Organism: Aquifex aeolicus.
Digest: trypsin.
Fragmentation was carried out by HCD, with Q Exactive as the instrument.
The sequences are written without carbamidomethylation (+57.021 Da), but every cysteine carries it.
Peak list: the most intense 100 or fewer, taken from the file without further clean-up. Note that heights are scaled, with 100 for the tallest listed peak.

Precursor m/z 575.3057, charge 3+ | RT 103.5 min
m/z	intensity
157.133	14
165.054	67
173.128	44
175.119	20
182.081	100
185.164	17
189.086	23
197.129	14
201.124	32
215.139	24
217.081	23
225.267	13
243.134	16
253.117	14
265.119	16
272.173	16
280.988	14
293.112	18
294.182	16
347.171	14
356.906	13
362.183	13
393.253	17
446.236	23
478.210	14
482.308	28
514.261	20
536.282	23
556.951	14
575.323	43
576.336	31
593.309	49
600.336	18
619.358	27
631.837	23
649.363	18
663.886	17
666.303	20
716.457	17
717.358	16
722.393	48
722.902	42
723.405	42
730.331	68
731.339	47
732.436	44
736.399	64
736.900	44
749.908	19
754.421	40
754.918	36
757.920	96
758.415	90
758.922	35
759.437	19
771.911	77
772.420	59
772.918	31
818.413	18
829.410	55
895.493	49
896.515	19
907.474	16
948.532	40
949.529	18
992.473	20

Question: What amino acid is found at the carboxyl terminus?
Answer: Tyrosine [Y].

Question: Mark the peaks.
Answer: 182.081 = y1; 771.911 = b13 2+; 730.331 = b6; 736.399 = b12 2+; 829.410 = b7; 895.493 = y7; 731.339 = b6 M+1; 736.900 = b12 2+ M+1; 732.436 = y6; 754.421 = y12 2+; 754.918 = y12 2+ M+1; 619.358 = y5; 217.081 = b2; 189.086 = a2; 992.473 = b8; 514.261 = int. IRED; 253.117 = y2

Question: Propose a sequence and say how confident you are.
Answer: SEIREDVYIRPIAY
Confidence: very high
Close rivals: none in contention

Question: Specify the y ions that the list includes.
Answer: y1, y2, y5, y6, y7 and y12.

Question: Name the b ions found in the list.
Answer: b2, b6, b7, b8, b12 and b13.